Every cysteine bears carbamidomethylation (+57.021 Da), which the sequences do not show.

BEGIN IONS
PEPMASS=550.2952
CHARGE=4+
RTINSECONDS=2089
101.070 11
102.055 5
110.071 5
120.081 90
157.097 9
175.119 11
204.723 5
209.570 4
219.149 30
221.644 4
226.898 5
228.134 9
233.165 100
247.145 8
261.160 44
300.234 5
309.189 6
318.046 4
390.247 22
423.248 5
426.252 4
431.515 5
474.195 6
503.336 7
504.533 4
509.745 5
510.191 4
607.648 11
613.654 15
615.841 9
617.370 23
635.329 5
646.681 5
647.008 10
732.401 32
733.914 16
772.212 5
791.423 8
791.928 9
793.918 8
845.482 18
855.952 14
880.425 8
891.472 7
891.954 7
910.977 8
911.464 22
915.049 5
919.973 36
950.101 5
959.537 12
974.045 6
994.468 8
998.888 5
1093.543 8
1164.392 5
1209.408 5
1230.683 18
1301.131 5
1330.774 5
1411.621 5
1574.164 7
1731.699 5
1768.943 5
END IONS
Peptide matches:
1) LFVGAEN[Deamidated]HVASLNLDNISKR, 99%
Modified residues: deamidation on N7 | Elemental formula: C96H156N28O31 | Precursor error: +1.2 ppm | Backbone bonds with an ion: 14 of 19 | Measured neutral mass: 2197.152 Da | Order not fixed by the main ion series: L1-F2, H8-V9, A10-L12, S18-K19
Assignments:
- imm(E), 102.055
- imm(H), 110.071
- imm(F), 120.081
- int(VG), 157.097
- y1, 175.119
- int(FV-CO), 219.149
- int(LN), 228.134
- a2, 233.165
- int(FV), 247.145
- b2, 261.160
- y5(2+), 309.189
- y3, 390.247
- y7(2+), 423.248
- y4, 503.336
- y17(3+), 613.654
- y11(2+), 615.841
- y5, 617.370
- y18(3+), 646.681
- y6, 732.401
- y13(2+), 733.914
- y14(2+), 791.423
- y14(2+) M+1, 791.928
- y7, 845.482
- y15(2+), 855.952
- y16(2+), 891.472
- y17-H2O(2+), 910.977
- y17-NH3(2+), 911.464
- y17(2+), 919.973
- y8, 959.537
- y11, 1230.683

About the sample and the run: The sample under study is from Homo sapiens. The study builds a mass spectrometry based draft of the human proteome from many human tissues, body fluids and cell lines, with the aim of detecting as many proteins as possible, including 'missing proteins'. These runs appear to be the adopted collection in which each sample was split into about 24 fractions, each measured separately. Proteolysis: trypsin. Precursor fragmentation: HCD.